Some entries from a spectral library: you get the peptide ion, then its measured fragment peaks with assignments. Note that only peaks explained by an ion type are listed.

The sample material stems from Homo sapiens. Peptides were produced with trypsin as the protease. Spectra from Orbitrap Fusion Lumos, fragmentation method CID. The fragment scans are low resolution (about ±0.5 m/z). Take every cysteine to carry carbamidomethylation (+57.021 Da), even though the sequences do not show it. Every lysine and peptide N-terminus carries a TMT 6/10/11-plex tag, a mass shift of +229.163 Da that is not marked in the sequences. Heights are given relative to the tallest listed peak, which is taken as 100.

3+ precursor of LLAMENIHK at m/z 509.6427
257.2	53	y2^2
313.8	19	y3^2
370.7	22	y4^2
376.3	100	y1
377.4	5	y1 isotope
394.2	8	b5^2
435.4	5	y5^2
451.2	6	b6^2
456.4	7	b2
495.4	18	y2-H2O
500.9	14	y6^2
503.9	99	precursor-H2O^3
513.3	6	y2
527.4	22	b3
576.5	38	b8^2
593.0	8	y8^2
626.5	7	y3
658.5	32	b4
740.5	6	y4
787.5	38	b5
901.6	71	b6
902.5	13	b6 isotope
1014.6	38	b7
Assignment confidence: very high, 99%

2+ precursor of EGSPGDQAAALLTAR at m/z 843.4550
331.2	6	a1
359.3	10	b1
416.3	8	b2
475.3	15	a3
486.3	14	b3-NH3
503.3	34	b3
772.4	74	b6
786.5	15	y8
834.6	43	precursor-H2O^2
897.6	10	y9-NH3
900.6	6	b7
914.6	100	y9
1042.6	12	b9
1113.6	14	b10
1183.7	75	y12
1208.6	6	b11-H2O
1226.6	14	b11
1327.7	29	y14
1339.7	8	b12
Assignment confidence: very high, 99%

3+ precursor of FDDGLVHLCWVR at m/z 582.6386
435.8	100	y6^2
460.3	12	y3
485.4	24	y7^2
492.3	18	b2
507.3	58	b7^2
563.9	27	b8^2
570.4	64	y9^2
576.8	6	precursor-H2O^3
607.3	46	b3
620.4	76	y4
621.4	6	y4 isotope
627.9	16	y10^2
643.9	15	b9^2
664.4	22	b4
685.8	10	y11^2
733.5	93	y5
734.5	11	y5 isotope
737.0	14	b10^2
749.4	8	a5
777.5	70	b5
778.5	5	b5 isotope
786.6	15	b11^2
870.5	58	y6
871.5	8	y6 isotope
876.6	100	b6
877.6	8	b6 isotope
969.5	8	y7
Assignment confidence: very high, 99%

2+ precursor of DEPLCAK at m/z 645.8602
345.2	33	b1
376.3	18	y1
446.3	21	a2
447.4	16	y2
474.3	67	b2
607.4	17	y3
637.1	43	precursor-H2O^2
684.5	11	b4
816.5	7	a5
817.6	100	y5
818.5	5	y5 isotope
844.5	9	b5
915.6	11	b6
928.6	7	y6-H2O
946.6	23	y6
Assignment confidence: very high, 98%